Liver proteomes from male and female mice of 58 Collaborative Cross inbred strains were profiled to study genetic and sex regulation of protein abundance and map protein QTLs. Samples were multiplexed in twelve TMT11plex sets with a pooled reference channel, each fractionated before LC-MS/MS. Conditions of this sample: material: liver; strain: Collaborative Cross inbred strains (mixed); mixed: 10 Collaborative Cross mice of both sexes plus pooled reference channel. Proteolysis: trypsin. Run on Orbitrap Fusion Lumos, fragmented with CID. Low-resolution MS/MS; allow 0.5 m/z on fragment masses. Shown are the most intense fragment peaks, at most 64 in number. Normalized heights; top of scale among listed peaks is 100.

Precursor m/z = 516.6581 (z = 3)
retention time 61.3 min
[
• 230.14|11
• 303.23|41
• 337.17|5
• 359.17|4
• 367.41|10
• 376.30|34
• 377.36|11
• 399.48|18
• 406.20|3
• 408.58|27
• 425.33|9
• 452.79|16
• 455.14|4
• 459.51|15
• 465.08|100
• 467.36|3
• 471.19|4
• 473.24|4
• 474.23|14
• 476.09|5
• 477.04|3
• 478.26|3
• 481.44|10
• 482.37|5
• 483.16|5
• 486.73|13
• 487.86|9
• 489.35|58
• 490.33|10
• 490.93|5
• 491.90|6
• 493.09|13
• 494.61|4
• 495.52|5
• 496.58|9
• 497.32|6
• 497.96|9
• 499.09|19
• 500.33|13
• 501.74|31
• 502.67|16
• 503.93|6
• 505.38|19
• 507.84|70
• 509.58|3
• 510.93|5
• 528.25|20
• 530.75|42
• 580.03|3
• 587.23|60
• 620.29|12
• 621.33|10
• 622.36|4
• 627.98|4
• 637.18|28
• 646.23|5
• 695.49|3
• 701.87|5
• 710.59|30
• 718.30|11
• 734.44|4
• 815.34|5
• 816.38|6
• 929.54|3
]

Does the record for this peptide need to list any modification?
Modified: yes (a TMT 6/10/11-plex tag on the N-terminus and a TMT 6/10/11-plex tag on K10).

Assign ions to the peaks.
376.30 -> y1; 489.35 -> y2; 620.29 -> y3; 367.41 -> y4²⁺; 815.34 -> b6; 465.08 -> b7²⁺; 530.75 -> b8²⁺; 587.23 -> b9²⁺; 399.48 -> b6-H2O²⁺; 377.36 -> y1 iso1; 490.33 -> y2 iso1

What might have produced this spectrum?
[+229.1629]-SLQASVLMIK[+229.1629] (95%)

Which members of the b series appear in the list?
b6, b7, b8 and b9.

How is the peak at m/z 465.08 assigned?
m/z 465.08 is labelled b7²⁺, which refers to the first 7 residues (SLQASVL), charge 2+.

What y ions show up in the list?
y1, y2, y3 and y4.